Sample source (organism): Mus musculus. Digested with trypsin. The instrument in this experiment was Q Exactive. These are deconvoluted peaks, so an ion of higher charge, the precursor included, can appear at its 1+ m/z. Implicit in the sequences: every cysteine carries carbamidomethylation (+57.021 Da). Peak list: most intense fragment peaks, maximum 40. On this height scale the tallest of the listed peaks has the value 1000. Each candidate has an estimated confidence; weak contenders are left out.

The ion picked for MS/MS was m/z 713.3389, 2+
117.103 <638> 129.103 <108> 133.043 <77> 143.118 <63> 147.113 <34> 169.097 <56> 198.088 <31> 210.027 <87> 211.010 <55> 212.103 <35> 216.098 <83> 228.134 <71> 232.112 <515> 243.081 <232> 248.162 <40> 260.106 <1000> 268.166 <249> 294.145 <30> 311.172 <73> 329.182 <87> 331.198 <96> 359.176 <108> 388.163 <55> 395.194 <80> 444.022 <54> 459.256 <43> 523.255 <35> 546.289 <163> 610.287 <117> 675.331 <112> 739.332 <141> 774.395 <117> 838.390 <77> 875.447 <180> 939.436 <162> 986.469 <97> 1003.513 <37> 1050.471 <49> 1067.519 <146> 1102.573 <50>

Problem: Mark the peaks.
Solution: 147.113 (y1 +K) | 248.162 (y2 +T) | 395.194 (y3 +M(ox)) | 523.255 (y5 +GA) | 610.287 (y6 +S) | 739.332 (y7 +E) | 838.390 (y8 +V) | 939.436 (y9 +T) | 1067.519 (y10 +Q) | 260.106 (b2 +VC) | 359.176 (b3 +V) | 129.103 (y1-18) | 331.198 (y3-64) | 459.256 (y5-64) | 546.289 (y6-64) | 675.331 (y7-64) | 774.395 (y8-64) | 875.447 (y9-64) | 1003.513 (y10-64) | 1050.471 (y10-17) | 1102.573 (y11-64) | 232.112 (a2) | 198.088 (int(SGA-18)) | 216.098 (int(SGA)) | 228.134 (int(VQ)) | 311.172 (int(VQT-18)) | 329.182 (int(VQT)) | 388.163 (int(CVQ)) | 133.043 (imm. C(cam))

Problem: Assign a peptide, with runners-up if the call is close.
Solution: VCVQTVESGAM(ox)TK
P(correct): 99%

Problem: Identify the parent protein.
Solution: Isocitrate dehydrogenase [NADP], mitochondrial (Idh2, P54071), residues 401 to 413.

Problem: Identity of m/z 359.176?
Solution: The identity of the m/z 359.176 peak is b3: the first 3 residues (VCV), charge 1+.

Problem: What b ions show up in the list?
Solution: b2 and b3.

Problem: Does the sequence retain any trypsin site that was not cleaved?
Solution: No.